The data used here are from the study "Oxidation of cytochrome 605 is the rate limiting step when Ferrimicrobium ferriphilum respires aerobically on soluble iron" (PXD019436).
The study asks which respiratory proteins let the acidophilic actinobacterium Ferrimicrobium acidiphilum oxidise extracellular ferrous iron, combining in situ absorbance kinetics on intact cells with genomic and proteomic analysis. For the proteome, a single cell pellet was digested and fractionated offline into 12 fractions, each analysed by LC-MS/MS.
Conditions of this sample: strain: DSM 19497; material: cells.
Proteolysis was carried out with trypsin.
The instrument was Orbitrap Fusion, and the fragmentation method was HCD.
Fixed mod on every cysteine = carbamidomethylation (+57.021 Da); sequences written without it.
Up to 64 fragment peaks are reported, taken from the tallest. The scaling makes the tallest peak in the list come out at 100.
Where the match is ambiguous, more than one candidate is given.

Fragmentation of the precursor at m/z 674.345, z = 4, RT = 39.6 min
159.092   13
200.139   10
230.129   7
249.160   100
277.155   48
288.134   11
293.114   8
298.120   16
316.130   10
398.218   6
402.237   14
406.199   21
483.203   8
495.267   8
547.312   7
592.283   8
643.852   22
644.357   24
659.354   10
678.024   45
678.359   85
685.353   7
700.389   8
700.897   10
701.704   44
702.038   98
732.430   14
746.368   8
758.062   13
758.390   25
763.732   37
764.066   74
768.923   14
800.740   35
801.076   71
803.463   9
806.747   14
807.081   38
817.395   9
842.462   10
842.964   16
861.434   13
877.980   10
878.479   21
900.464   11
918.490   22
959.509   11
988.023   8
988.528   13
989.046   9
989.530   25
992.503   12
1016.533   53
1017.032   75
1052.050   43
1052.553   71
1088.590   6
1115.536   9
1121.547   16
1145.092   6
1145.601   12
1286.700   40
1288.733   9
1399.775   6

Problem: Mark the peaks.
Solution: 547.312 is y5, 732.430 is y7 +GK, 803.463 is y8 +A, 402.237 is y8++, 918.490 is y9 +D, 989.530 is y10 +A, 495.267 is y10++, 1088.590 is y11 +V, 1286.700 is y13 +PT, 643.852 is y13++, 1399.775 is y14 +L, 700.389 is y14++, 768.923 is y15++ +H, 842.462 is y16++ +F, 877.980 is y17++ +A, 959.509 is y18++ +Y, 988.023 is y19++ +G, 1016.533 is y20++ +G, 678.024 is y20+++, 1052.050 is y21++ +A, 701.704 is y21+++, 1145.092 is y22++ +W, 763.732 is y22+++, 806.747 is y23+++ +E, 277.155 is b2 +LY, 406.199 is b3 +E, 592.283 is b4 +W, 249.160 is a2, 288.134 is EW-CO internal, 293.114 is YE internal, 298.120 is EW-H2O internal, 316.130 is EW internal, 398.218 is FHL internal, 159.092 is imm W, 644.357 is y13++ 13C, 678.359 is y20+++ 13C, 700.897 is y14++ 13C, 702.038 is y21+++ 13C, 764.066 is y22+++ 13C, 807.081 is y23+++ 13C, 842.964 is y16++ 13C, 988.528 is y19++ 13C, 1017.032 is y20++ 13C, 1052.553 is y21++ 13C, 1145.601 is y22++ 13C

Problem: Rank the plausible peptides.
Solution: LYEWAGGYAFHLPTVADAGKIEASK
Confidence: 99%

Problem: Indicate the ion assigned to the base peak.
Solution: Peak at m/z 249.160, assigned a2: the first 2 residues (LY), charge 1+, minus CO.